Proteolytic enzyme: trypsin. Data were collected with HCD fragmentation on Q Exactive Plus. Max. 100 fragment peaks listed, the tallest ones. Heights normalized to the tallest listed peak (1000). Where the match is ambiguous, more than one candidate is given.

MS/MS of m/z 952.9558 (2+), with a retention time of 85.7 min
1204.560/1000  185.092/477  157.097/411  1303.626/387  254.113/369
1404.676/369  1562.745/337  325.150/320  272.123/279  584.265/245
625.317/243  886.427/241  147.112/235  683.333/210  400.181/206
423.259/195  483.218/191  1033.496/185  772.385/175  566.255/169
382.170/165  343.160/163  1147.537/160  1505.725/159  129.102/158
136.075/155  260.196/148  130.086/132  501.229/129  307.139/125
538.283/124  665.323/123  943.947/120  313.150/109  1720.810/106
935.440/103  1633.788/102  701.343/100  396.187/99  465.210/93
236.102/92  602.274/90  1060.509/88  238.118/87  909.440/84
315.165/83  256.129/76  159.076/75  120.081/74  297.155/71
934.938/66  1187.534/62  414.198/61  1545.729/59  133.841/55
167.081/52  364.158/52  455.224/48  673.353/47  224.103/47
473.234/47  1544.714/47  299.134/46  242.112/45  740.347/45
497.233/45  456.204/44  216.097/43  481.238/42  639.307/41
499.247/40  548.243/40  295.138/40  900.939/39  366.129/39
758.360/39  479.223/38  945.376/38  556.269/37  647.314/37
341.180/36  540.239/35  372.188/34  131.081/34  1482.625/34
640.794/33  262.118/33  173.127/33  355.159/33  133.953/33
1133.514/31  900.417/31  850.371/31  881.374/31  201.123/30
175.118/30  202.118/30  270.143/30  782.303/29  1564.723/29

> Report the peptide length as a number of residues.
Length: 18 residues.

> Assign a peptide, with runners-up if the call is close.
  SPSAGTTVGNFNFSDYLK (confidence 0.99)

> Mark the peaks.
y10 = 1204.560, b2 = 185.092, a2 = 157.097, y11 = 1303.626, b3-H2O = 254.113, y12 = 1404.676, y14 = 1562.745, b4-H2O = 325.150, b3 = 272.123, b7-H2O = 584.265, y5 = 625.317, y7 = 886.427, y1 = 147.112, b8-H2O = 683.333, b5 = 400.181, y3 = 423.259, b6-H2O = 483.218, y8 = 1033.496, y6 = 772.385, b5-H2O = 382.170, b4 = 343.160, y9 = 1147.537, y13 = 1505.725, y1-H2O = 129.102, Y immonium = 136.075, y2 = 260.196, y1-NH3 = 130.086, b6 = 501.229, y4 = 538.283, p-H2O²⁺ = 943.947, int PSAG = 313.150, y16 = 1720.810, y15 = 1633.788, b8 = 701.343, b7 = 602.274, int PSA-H2O = 238.118, y17²⁺ = 909.440, a4 = 315.165, int PSA = 256.129, int SA = 159.076, F immonium = 120.081, y10-NH3 = 1187.534, int PSAGT = 414.198, y14-NH3 = 1545.729, b2-H2O = 167.081, a8 = 673.353, a6 = 473.234, int SAG = 216.097, int SDY = 366.129, b9 = 758.360, a5 = 372.188, int SA-CO = 131.081, int NF = 262.118, int TV-CO = 173.127, b12 = 1133.514, int TV = 201.123

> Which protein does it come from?
NADH-ubiquinone oxidoreductase 21kDa subunit N-terminal domain-containing protein (MARPO_0008s0024, A0A2R6XMI3), residues 16 to 33.

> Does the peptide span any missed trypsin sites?
Zero.